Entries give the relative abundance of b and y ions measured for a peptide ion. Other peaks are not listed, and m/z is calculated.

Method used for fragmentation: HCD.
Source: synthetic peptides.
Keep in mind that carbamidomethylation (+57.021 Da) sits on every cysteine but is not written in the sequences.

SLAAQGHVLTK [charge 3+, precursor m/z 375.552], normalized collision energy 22
147.113 11 y1
201.123 23 b2
248.160 6 y2
361.245 2 y3
391.730 8 y7^2
427.248 21 y8^2
460.313 3 y4
462.767 100 y9^2
519.309 5 y10^2
654.393 11 y6
782.452 5 y7

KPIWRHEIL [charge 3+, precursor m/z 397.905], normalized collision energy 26
132.102 68 y1
245.186 11 y2
334.198 16 y5^2
409.743 19 b6^2
474.264 100 b7^2
483.780 11 y7^2
530.806 50 b8^2
532.306 86 y8^2
853.468 31 y6
966.552 13 y7

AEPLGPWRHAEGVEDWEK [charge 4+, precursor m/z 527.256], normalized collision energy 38
147.113 100 y1
201.087 84 b2
276.155 28 y2
462.235 44 y3
522.772 13 b9^2
546.927 12 y13^3
565.934 11 y14^3
577.262 31 y4
635.980 11 y16^3
651.323 10 b12^2
678.321 9 y11^2
706.304 38 y5
751.377 6 b7
819.887 7 y13^2
848.397 100 y14^2
862.394 27 y7
904.939 39 y15^2
907.478 9 b8
991.437 10 y8
1062.474 8 y9

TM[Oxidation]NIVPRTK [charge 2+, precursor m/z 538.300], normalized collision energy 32
147.113 10 y1
248.160 2 y2
249.090 52 b2
363.133 31 b3
404.262 5 y3
414.259 5 y7^2
476.217 23 b4
487.776 11 y8^2
501.314 100 y4
575.286 4 b5
600.383 78 y5
713.467 26 y6
827.510 93 y7
974.545 2 y8

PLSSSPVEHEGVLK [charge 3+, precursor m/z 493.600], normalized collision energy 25
147.113 9 y1
211.144 22 b2
260.197 3 y2
298.176 4 b3
341.698 6 y6^2
359.265 1 y3
385.208 1 b4
406.219 2 y7^2
416.287 3 y4
455.753 1 y8^2
467.735 2 b9^2
472.240 5 b5
504.280 22 y9^2
532.256 2 b10^2
545.329 4 y5
547.796 12 y10^2
560.767 3 b11^2
569.293 1 b6
591.312 9 y11^2
610.301 7 b12^2
634.828 100 y12^2
666.843 2 b13^2
668.361 2 b7
682.388 9 y6
691.370 29 y13^2
797.404 1 b8
811.431 8 y7
910.499 2 y8
1007.552 5 y9
1181.616 1 y11

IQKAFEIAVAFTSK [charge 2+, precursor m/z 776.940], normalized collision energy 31
147.113 17 y1
234.145 27 y2
242.150 100 b2
335.193 31 y3
370.245 15 b3
441.282 53 b4
451.261 2 b8^2
482.261 35 y4
483.269 9 y9^2
500.795 1 b9^2
553.298 49 y5
588.350 10 b5
652.366 27 y6
656.369 87 y12^2
660.372 7 b12^2
717.393 11 b6
720.398 11 y13^2
723.404 48 y7
830.477 15 b7
836.488 34 y8
901.514 6 b8
965.530 40 y9
1000.583 5 b9
1071.620 5 b10
1112.599 70 y10
1183.636 74 y11
1218.688 2 b11
1311.731 51 y12
1439.789 1 y13